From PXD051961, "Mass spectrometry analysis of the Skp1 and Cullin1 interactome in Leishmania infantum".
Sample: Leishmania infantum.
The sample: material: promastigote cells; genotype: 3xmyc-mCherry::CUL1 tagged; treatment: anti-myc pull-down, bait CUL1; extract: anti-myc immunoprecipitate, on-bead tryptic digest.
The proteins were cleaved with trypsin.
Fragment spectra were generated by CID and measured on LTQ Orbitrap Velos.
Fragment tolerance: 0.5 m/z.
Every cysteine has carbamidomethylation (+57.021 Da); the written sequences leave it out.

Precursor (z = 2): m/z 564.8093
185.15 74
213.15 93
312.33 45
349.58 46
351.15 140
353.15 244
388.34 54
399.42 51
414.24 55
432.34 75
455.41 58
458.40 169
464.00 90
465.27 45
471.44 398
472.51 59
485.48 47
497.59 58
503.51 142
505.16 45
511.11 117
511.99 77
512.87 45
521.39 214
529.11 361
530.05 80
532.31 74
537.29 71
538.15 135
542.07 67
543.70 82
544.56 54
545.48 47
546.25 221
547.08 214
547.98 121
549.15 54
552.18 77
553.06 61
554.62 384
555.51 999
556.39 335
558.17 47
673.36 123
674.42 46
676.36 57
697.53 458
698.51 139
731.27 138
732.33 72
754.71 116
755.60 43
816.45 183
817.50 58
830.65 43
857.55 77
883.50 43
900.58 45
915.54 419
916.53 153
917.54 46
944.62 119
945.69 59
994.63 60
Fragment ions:
ion	m/z
b2	185.15
y4	388.34
b4-H2O	414.24
b4	432.34
y9-H2O^2	464.00
b5-H2O	511.11
y10^2	521.39
b5	529.11
b5 13C	530.05
precursor-H2O^2	555.51
y7	697.53
y7 13C	698.51
y8	857.55
a9	883.50
y9	944.62
y9 13C	945.69
Top candidate: SPSCPLVVAAK [0.98]
Modified residues: only the fixed ones; Molecular formula: C49H85N13O15S; Monoisotopic mass: 1127.6009 Da; Intensity explained: 36%; Backbone bonds with an ion: 6 of 10; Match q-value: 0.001; Taxon: Leishmania infantum; Neutral mass: 1127.604 Da; Residues whose order the peaks leave open: L6-V7, V8-K11